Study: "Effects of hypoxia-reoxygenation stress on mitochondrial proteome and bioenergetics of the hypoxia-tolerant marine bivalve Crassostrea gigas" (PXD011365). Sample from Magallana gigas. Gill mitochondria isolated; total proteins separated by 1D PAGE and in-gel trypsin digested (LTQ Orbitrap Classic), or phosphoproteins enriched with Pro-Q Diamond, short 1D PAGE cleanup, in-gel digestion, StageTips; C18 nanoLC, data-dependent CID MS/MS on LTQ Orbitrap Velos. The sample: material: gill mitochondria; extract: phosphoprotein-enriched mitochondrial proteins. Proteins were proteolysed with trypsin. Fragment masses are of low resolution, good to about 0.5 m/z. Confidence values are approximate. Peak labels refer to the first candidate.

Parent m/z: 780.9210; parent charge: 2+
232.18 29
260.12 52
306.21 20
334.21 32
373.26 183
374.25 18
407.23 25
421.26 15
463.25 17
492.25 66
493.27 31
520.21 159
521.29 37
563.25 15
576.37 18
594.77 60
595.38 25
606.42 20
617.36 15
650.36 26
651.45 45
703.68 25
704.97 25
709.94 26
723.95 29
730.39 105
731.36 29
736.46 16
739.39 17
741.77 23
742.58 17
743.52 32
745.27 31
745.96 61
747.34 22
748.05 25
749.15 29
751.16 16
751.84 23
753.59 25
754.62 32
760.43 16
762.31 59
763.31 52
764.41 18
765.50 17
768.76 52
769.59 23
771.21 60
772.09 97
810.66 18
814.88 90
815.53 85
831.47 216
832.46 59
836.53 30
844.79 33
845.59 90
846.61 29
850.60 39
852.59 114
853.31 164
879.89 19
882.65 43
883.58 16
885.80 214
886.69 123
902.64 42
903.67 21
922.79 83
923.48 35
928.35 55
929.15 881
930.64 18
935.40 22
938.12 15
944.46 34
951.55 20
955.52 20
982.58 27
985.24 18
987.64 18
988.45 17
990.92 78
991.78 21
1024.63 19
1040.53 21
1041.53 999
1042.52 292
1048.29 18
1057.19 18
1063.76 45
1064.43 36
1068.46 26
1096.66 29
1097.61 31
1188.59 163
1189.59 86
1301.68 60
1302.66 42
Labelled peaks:
y9: 1041.53
y9 13C: 1042.52
y7: 831.47
b3: 373.26
y10: 1188.59
b4: 520.21
b6: 730.39
p-18^2: 772.09
y10 13C: 1189.59
a4: 492.25
y10^2: 594.77
y11: 1301.68
y7 13C: 832.46
b2: 260.12
y11^2: 651.45
y11 13C: 1302.66
y8: 944.46
a10: 1097.61
a2: 232.18
b6 13C: 731.36
b9: 1068.46
a9: 1040.53
b3 13C: 374.25
Assignment: C[Carbamidomethyl]VLFPLPQLGFNR
Estimated probability: 99%
PTMs: carbamidomethylation on C1; Formula: C73H113N19O17S; Error: -0.5 ppm; Share of listed intensity explained: 44%; Measured neutral mass: 1559.827 Da